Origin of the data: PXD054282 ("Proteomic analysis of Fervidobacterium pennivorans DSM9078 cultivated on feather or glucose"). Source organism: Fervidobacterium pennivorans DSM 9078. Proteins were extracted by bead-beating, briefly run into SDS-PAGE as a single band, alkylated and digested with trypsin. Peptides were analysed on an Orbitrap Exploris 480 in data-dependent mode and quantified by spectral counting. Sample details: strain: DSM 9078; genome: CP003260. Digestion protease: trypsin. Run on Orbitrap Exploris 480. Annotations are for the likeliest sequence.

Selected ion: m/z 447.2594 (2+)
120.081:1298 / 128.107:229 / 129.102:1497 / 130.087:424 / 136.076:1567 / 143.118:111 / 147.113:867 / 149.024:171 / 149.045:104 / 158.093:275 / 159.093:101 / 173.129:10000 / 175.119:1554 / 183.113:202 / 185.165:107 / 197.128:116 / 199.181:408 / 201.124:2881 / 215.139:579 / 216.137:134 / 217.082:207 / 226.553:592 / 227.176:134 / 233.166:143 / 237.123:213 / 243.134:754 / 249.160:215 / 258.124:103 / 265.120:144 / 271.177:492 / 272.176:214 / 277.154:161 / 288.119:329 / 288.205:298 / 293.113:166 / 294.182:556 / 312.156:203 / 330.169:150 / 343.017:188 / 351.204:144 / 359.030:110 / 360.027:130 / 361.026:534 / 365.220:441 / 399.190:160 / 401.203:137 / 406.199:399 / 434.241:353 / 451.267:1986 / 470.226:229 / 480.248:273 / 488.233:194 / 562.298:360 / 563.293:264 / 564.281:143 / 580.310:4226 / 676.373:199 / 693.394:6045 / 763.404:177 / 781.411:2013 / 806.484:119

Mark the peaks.
y1 175.119; y2 288.205; y3 451.267; y4 580.310; y5 693.394; y6 806.484; b2 201.124; y1-17 158.093; y2-17 271.177; y3-17 434.241; y4-18 562.298; y5-17 676.373; b2-18 183.113; a2 173.129; internal LI-28 199.181; internal IE-28 215.139; internal LI 227.176; internal IE 243.134; internal YL-28 249.160; internal EY-28 265.120; internal YL 277.154; internal EY 293.113; internal IEY 406.199; imm(Y) 136.076

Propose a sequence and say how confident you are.
SLIEYLR - 0.99

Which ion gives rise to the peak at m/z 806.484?
m/z 806.484: y6, the last 6 residues (LIEYLR), charge 1+.